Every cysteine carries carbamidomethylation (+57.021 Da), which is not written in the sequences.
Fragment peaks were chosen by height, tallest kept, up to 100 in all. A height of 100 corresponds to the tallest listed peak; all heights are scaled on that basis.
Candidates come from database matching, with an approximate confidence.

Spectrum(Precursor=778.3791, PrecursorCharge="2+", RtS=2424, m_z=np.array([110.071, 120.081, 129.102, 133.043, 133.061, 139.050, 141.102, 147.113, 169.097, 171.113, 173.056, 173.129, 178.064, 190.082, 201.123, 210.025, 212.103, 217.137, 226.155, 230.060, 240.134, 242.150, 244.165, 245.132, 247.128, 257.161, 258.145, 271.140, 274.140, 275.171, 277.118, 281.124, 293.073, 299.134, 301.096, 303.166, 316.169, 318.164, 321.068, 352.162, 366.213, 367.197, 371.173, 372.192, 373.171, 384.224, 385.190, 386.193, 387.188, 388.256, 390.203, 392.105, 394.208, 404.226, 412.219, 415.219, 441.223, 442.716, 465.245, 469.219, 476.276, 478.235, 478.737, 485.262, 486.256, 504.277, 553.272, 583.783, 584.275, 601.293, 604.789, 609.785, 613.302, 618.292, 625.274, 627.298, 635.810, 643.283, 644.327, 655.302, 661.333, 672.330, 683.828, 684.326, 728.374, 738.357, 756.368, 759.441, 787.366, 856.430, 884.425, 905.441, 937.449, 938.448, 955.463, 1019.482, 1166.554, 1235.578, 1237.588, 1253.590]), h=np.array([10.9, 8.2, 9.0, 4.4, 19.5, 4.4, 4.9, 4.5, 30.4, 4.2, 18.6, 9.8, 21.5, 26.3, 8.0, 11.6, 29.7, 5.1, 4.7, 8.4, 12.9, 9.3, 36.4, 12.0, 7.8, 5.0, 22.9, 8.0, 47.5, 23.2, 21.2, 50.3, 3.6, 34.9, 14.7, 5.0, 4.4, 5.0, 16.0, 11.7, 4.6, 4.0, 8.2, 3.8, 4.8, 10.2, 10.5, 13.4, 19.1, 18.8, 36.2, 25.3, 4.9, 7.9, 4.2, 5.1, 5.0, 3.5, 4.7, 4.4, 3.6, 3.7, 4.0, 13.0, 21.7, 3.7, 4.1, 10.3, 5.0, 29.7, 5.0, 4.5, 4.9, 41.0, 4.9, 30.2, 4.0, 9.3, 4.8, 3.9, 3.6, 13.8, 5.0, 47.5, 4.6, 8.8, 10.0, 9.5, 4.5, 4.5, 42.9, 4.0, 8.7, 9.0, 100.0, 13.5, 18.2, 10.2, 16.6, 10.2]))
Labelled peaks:
133.061 y1 +N
190.082 y2 +G
303.166 y3 +I
390.203 y4 +S
601.293 y6 +PN
672.330 y7 +A
169.097 b2 +PA
469.219 b4 +YH
643.283 b6 +SS
756.368 b7 +L
884.425 b8 +Q
442.716 b8²⁺
955.463 b9 +A
478.235 b9²⁺
1166.554 b11 +PN
583.783 b11²⁺
1253.590 b12 +S
627.298 b12²⁺
173.056 y2-NH3
372.192 y4-H2O
373.171 y4-NH3
655.302 y7-NH3
625.274 b6-H2O
738.357 b7-H2O
937.449 b9-H2O
1235.578 b12-H2O
618.292 b12-H2O²⁺
141.102 a2
441.223 a4
728.374 a7
856.430 a8
171.113 internal-IG
173.129 internal-SL-CO
201.123 internal-SL
212.103 internal-PN
240.134 internal-SIG-H2O
242.150 internal-LQ
258.145 internal-SIG
281.124 internal-PNS-H2O
299.134 internal-PNS
412.219 internal-PNSI
110.071 immonium H
478.737 b9²⁺+i
938.448 b9-H2O+i
Peptide matches:
- PAYHSSLQAPNSIGN - 0.99
Chemical formula: C67H102N20O23
Calculated mass: 1554.7427 Da
Intensity explained: 55%
Bond coverage: 10 of 14
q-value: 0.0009
Protein match: Actin-related protein 2/3 complex subunit 3 (PLOB_00011272, A0ABN8NBY6)
Taxon: Porites lobata
Observed mass: 1554.744 Da
Termini: one end was not made by the enzyme

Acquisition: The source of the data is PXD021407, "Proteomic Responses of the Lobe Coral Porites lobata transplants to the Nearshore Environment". Material from Porites lobata was analysed. Conditions of this sample: material: coral fragment; extract: host S9 post-mitochondrial protein fraction, tryptic digest. Proteolytic enzyme: trypsin. Instrument: Q Exactive, HCD.